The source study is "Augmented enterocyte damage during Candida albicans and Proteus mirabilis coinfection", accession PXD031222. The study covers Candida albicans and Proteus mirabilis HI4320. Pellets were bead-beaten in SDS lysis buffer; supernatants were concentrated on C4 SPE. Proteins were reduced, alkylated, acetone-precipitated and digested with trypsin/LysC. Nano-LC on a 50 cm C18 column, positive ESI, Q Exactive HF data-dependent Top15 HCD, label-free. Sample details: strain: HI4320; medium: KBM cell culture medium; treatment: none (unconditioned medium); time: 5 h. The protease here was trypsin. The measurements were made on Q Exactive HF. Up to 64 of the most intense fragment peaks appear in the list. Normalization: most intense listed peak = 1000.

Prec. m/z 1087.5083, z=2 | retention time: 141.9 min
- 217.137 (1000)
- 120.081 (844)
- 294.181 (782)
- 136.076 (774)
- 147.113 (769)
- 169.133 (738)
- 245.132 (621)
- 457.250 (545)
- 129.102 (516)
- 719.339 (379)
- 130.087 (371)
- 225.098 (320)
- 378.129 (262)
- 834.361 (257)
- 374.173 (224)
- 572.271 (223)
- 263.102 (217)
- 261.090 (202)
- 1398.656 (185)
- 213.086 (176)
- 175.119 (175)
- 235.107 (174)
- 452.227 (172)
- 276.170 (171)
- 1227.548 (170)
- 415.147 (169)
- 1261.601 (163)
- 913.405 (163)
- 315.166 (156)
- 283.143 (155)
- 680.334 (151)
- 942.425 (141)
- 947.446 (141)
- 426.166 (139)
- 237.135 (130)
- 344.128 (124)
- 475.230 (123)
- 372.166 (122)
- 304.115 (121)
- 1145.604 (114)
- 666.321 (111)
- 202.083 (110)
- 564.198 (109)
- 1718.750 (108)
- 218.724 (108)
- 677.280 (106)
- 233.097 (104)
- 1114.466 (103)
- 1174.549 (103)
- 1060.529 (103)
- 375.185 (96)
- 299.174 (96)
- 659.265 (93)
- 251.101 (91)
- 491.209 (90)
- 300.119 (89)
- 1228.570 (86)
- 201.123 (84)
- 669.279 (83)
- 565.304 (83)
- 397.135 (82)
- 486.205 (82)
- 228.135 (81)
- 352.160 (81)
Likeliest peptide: IMETSDVHSNLIDFDYFK
How sure: 99%
Chemical formula: C98H144N22O32S
Theoretical neutral mass: 2173.0038 Da
Precursor mass error: -0.8 ppm
Explained intensity: 76%
Bond coverage: 14 of 17
Source protein: 2',3'-cyclic-nucleotide 2'-phosphodiesterase/3'-nucleotidase (cpdB, B4F2Y1)
Position in protein: 28-45
Protein's organism: Proteus mirabilis
Observed mass: 2173.002 Da
Peaks accounted for:
- 120.081: Imm-F
- 129.102: y1-H2O
- 130.087: y1-NH3
- 136.076: Imm-Y
- 147.113: y1
- 202.083: internal SN
- 217.137: a2
- 225.098: internal HS
- 228.135: internal NL
- 233.097: internal ME-CO
- 235.107: internal DF-CO
- 237.135: internal VH
- 245.132: b2
- 261.090: internal ME
- 263.102: internal DF
- 276.170: y2-H2O
- 294.181: y2
- 304.115: internal TSD
- 315.166: internal SNL
- 352.160: internal DVH
- 374.173: b3
- 378.129: internal DFD
- 426.166: internal FDY
- 452.227: internal HSNL
- 457.250: y3
- 475.230: b4
- 491.209: internal IDFD
- 572.271: y4
- 659.265: b6-H2O
- 677.280: b6
- 719.339: y5
- 834.361: y6
- 913.405: b8
- 947.446: y7
- 1060.529: y8
- 1114.466: b10
- 1227.548: b11
- 1261.601: y10
- 1398.656: y11